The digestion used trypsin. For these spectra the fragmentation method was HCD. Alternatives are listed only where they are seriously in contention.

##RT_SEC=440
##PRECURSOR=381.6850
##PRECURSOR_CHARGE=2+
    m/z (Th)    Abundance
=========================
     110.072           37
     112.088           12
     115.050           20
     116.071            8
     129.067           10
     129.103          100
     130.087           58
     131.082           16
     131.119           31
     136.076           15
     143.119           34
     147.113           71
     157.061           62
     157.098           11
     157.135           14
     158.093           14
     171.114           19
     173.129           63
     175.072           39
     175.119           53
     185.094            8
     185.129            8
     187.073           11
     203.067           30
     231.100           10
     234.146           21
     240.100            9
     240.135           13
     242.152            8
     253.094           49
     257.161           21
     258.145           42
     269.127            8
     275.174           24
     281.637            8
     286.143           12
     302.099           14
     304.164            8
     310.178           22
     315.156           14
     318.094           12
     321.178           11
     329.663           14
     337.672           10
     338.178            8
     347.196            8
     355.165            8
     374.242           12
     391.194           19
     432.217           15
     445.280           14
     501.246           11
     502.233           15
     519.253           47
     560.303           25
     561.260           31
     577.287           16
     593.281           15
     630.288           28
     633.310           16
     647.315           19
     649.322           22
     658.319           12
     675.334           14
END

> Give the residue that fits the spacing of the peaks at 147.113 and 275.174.
The gap comes to 128.061. The residue that fits is glutamine (Q), residue mass 128.059.

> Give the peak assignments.
129.103 → y1-H2O
130.087 → y1-NH3
147.113 → y1
175.072 → a2
203.067 → b2
257.161 → y2-H2O
258.145 → y2-NH3
275.174 → y2
286.143 → internal DAV
302.099 → internal DDA
318.094 → b3
374.242 → y3
445.280 → y4
560.303 → y5
675.334 → y6

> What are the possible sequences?
SDDAVQK 99%

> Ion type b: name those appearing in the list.
b2 and b3.